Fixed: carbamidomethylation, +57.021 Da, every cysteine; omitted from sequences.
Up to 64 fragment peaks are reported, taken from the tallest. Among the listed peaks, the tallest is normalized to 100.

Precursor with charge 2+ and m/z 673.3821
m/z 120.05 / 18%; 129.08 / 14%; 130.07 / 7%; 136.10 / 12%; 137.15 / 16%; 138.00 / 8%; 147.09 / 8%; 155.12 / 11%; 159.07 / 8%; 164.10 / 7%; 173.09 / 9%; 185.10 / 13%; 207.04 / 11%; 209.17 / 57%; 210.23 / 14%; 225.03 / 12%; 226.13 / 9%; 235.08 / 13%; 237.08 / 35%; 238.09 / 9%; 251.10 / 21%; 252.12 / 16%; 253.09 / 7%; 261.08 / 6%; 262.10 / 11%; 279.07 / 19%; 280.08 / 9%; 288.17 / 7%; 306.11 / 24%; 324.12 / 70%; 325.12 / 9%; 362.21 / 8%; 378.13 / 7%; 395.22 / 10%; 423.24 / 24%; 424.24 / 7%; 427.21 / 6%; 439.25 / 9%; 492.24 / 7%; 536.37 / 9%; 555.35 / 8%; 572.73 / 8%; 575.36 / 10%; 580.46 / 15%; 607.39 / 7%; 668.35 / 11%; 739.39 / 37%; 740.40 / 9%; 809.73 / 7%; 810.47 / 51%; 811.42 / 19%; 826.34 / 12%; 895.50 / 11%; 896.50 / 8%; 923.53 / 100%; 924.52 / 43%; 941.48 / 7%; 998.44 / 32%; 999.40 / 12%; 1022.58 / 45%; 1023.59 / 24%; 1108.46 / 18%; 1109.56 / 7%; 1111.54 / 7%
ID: VSHVLAALQAGNR(+10)
Confidence: very high
Modified residues: a heavy SILAC label on R13 | Chemical formula: C51[13C]6H98N16[15N]4O17 | Calculated monoisotopic mass: 1344.7502 Da | Intensity explained: 50% | Stretches of unproven order: V1-S2, A10-N12
Peak labels: a(2) 159.07; y(1) 185.10; b(3)-H2O 306.11; b(3) 324.12; a(4) 395.22; b(4) 423.24; b(4) isotope 424.24; y(4) 427.21; b(5) 536.37; y(5) 555.35; y(11)++ 580.46; b(6) 607.39; y(6) 668.35; y(7) 739.39; y(7) isotope 740.40; y(8) 810.47; y(8) isotope 811.42; y(9) 923.53; y(9) isotope 924.52; y(10) 1022.58; y(10) isotope 1023.59

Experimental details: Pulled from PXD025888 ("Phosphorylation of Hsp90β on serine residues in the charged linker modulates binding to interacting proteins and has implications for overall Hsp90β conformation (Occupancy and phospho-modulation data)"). Derived from Homo sapiens. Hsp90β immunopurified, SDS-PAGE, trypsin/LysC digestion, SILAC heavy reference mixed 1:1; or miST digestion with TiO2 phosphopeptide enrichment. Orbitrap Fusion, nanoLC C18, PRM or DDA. The peptides were measured on Orbitrap Fusion. Fragment masses are of low resolution, good to about 0.5 m/z.